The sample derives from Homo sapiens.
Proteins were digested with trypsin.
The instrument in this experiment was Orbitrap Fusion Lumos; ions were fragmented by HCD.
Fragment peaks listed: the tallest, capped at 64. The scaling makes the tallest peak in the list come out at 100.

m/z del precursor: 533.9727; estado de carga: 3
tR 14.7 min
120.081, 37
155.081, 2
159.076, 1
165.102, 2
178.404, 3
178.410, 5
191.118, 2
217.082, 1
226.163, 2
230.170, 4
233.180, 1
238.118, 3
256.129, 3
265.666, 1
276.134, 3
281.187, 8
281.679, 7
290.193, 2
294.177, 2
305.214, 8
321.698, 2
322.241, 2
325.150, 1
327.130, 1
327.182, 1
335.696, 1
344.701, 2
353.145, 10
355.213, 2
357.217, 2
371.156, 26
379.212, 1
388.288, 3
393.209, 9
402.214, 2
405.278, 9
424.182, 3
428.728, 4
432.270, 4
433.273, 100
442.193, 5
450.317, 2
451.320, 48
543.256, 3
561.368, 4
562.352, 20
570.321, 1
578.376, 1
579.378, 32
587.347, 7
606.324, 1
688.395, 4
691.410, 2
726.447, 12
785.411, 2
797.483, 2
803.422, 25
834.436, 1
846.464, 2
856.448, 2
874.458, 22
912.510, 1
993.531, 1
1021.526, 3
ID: [TMTpro]-QPGTDAFQK[TMTpro] [0.99]
Theoretical neutral mass: 1598.8914 Da | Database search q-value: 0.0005 | Taxon: Homo sapiens | Residues the ladder does not order: P2-G3
Peak identities:
  451.32 y1
  226.16 y1^2+
  579.38 y2
  290.19 y2^2+
  726.45 y3
  797.48 y4
  912.51 y5
  433.27 b1
  587.35 b3
  688.40 b4
  803.42 b5
  874.46 b6
  1021.53 b7
  561.37 y2-H2O
  562.35 y2-NH3
  281.68 y2-NH3^2+
  355.21 y3-NH3^2+
  570.32 b3-NH3
  785.41 b5-H2O
  856.45 b6-H2O
  405.28 a1
  846.46 a6
  993.53 a7
  155.08 internal-PG
  159.08 internal-GT
  217.08 internal-TD
  238.12 internal-PGT-H2O
  256.13 internal-PGT
  276.13 internal-FQ
  371.16 internal-PGTD
  442.19 internal-PGTDA
  120.08 immonium F
  305.21 intact tag